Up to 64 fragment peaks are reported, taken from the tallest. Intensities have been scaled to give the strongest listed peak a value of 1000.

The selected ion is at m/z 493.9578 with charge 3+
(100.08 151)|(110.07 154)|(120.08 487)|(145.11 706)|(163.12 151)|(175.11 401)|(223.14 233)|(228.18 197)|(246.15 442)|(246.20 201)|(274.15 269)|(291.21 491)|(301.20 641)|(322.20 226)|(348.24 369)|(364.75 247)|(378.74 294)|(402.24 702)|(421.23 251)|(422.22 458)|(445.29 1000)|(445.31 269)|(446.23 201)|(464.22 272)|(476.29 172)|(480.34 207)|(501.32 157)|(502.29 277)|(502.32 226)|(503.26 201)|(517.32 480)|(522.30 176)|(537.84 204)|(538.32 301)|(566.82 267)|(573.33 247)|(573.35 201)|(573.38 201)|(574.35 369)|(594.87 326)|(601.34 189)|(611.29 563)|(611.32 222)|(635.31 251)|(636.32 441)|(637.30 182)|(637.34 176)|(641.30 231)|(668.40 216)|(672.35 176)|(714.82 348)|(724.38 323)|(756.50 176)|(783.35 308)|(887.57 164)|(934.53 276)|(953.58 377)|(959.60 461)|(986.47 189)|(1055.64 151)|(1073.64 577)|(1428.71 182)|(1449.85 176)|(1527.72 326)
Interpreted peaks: {"y4": 464.22, "y5": 611.29, "y6": 724.38, "y8": 934.53, "b1": 274.15, "b4": 756.50, "b4++": 378.74, "F immonium": 120.08}
Matches:
1. (+144.10)-EK(+144.10)PIIFSMAR (0.90)
Mods: an iTRAQ 4-plex tag on the N-terminus and an iTRAQ 4-plex tag on K2
Theoretical neutral mass: 1478.8523 Da
Precursor error: -0.5 ppm
Intensity explained: 14%
Bonds covered: 5 of 9
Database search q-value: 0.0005
Observed mass: 1478.852 Da

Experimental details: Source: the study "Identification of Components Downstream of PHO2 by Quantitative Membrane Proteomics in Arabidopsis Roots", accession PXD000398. Sample: Arabidopsis thaliana. The study searched for proteins downstream of the ubiquitin-conjugating enzyme PHO2 in Arabidopsis roots. It used iTRAQ-labelled quantitative membrane proteomics, comparing wild type and the pho2 mutant under two phosphate growth conditions, with SCX-fractionated replicate sets. Sample details: material: root; fraction: SCX fraction 48. Peptides were produced with trypsin as the protease. Note that the instrument was TripleTOF 5600.